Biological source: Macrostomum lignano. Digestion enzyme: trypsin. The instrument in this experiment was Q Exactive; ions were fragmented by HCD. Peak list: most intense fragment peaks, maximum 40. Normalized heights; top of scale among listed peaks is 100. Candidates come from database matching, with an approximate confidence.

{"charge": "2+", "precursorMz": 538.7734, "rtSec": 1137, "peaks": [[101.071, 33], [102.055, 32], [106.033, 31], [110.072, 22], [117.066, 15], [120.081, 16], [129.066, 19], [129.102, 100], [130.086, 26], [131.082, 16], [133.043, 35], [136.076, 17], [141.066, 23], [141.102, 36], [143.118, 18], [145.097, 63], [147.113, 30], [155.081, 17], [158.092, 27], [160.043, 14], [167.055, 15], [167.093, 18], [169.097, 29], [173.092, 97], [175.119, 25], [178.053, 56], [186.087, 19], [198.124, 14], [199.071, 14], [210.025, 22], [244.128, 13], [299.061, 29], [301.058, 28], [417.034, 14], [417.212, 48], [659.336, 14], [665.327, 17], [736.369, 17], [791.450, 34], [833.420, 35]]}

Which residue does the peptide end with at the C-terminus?
Lysine (K)

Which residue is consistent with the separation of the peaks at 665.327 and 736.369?
Taking the difference yields 71.042, in agreement with alanine (A), residue mass 71.037.

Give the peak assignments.
- y1-18, 129.102
- y1-17, 130.086
- C(cam) immonium, 133.043
- a2, 145.097
- y1, 147.113
- b2-18, 155.081
- b2, 173.092
- b3, 244.128
- y8^2, 417.212
- y6, 665.327
- y7, 736.369
- y8, 833.420

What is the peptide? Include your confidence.
TAAPAC[Carbamidomethyl]VATSK
Match confidence: almost certain
Next best: nothing close

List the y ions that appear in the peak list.
y1, y6, y7 and y8.

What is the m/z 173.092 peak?
Assignment for m/z 173.092: b2, i.e. the first 2 residues (TA), charge 1+.

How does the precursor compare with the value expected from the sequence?
Calculated m/z 538.7739 implies an error of -0.9 ppm.